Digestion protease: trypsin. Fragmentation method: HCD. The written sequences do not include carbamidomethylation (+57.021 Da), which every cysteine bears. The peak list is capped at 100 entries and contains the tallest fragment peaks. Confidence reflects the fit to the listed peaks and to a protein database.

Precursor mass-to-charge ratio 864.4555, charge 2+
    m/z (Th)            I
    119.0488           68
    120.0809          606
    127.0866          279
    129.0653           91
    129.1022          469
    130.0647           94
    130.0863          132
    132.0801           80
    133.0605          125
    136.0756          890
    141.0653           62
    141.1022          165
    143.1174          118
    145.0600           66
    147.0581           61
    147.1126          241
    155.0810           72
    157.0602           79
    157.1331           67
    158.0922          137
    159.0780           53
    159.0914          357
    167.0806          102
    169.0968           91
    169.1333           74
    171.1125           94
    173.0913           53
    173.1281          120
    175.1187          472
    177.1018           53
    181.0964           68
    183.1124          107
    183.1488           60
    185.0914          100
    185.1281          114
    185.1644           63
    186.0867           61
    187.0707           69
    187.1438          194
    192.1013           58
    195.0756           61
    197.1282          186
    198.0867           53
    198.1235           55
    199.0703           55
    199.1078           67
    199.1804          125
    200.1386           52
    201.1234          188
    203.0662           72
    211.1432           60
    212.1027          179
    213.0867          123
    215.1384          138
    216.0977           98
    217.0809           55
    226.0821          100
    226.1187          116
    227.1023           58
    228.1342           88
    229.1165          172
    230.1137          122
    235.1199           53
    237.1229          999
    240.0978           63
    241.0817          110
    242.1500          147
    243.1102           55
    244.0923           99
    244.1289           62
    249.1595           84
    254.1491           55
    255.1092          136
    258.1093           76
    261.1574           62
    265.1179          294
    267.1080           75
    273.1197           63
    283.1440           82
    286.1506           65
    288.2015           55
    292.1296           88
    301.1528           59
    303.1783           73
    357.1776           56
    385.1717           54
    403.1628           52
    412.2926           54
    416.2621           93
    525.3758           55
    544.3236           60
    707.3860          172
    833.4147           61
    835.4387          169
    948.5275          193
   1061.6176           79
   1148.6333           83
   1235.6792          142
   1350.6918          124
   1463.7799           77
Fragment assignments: 175.12 (y1), 303.18 (y2), 416.26 (y3), 544.32 (y4), 707.39 (y5), 835.44 (y6), 948.53 (y7), 1061.62 (y8), 1148.63 (y9), 1235.68 (y10), 1350.69 (y11), 1463.78 (y12), 265.12 (b2), 158.09 (y1-NH3), 286.15 (y2-NH3), 237.12 (a2), 136.08 (imm Y)
ID: TYLDSSILQYQLQR
Assignment confidence: 99%
Modified residues: none; Theoretical neutral mass: 1726.8890 Da; Bonds covered: 12 of 13; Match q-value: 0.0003; Order not shown by the fragments: T1-Y2